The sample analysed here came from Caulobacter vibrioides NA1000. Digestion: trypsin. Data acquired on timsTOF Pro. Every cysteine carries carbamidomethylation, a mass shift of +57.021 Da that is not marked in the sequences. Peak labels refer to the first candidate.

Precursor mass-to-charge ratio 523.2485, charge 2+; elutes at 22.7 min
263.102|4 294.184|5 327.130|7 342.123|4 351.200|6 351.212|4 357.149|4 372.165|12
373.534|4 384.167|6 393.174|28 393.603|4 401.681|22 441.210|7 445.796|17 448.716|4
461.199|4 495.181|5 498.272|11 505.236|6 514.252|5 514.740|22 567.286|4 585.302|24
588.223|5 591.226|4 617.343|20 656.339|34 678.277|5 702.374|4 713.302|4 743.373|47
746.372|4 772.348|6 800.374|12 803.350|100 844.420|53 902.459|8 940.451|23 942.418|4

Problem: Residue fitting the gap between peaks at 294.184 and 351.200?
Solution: A gap of 57.016 fits glycine (G), residue mass 57.021.

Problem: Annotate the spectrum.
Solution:
294.184  y2
351.200  y3
498.272  y4
585.302  y5
656.339  y6
743.373  y7
844.420  y8
461.199  b5
567.286  y5-H2O
940.451  y9-H2O
678.277  b7-NH3
514.252  p-H2O^2
514.740  p-NH3^2
393.174  internal SASF

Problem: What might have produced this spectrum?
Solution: SNTSASFGFK (99%)

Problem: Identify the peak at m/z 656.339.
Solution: The ion observed at m/z 656.339 is y6. It represents the last 6 residues (ASFGFK), charge 1+.